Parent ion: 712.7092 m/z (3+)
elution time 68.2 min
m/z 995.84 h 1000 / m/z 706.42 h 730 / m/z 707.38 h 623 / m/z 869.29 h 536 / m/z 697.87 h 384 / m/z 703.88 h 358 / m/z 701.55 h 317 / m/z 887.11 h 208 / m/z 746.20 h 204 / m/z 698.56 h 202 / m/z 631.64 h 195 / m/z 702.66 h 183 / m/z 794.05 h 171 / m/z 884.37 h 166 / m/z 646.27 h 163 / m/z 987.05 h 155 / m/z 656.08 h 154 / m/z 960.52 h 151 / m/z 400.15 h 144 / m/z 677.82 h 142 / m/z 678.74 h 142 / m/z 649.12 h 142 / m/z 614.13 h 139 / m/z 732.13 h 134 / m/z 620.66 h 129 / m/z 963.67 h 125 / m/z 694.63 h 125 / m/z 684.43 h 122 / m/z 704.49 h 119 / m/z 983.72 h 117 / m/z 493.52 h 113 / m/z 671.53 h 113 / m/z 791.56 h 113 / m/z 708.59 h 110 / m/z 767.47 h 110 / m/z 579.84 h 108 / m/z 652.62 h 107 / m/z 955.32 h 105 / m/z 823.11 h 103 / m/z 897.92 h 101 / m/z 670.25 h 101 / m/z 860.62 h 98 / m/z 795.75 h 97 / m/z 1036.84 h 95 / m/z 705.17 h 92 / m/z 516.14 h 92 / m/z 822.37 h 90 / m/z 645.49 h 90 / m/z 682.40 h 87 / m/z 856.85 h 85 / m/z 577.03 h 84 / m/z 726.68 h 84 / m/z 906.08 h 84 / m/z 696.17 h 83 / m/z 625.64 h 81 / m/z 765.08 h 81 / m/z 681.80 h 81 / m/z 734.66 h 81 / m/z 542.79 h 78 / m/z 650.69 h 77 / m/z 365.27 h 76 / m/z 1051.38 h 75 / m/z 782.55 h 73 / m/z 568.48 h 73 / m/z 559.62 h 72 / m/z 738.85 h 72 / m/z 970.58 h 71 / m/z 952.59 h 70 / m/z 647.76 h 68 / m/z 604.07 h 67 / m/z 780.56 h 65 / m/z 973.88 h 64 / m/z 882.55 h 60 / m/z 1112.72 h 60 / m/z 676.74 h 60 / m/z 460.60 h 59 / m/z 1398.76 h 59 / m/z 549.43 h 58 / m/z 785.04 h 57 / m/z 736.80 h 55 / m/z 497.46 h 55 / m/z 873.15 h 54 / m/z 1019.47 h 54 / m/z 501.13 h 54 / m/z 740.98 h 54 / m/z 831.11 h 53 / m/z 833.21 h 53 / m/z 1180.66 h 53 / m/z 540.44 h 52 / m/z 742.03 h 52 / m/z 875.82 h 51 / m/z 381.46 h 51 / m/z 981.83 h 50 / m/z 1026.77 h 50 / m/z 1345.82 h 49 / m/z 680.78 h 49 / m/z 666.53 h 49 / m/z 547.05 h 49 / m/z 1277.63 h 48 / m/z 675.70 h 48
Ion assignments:
365.27,y3
400.15,b4
631.64,y13 2+
646.27,b6
746.20,y16 2+
794.05,b17 2+
795.75,y17 2+
822.37,b18 2+
869.29,y18 2+
995.84,b21 2+
1019.47,b11
Sequence: GENVFVSAASGAVGQLVGQFAK [90%]
Elemental formula: C95H150N26O30 | Calculated monoisotopic mass: 2135.1011 Da | Cleavages seen: 9 of 21 | Order taken from the database: G1-V4, S7-A9, S10-G11, A12-V17, F20-A21

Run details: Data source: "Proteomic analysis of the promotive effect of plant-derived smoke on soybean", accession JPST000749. The study uses proteomics to examine how plant-derived smoke promotes the growth of soybean. Proteins were digested with trypsin. Spectra were acquired on LTQ Orbitrap. Expect fragment mass errors of up to 0.5 m/z.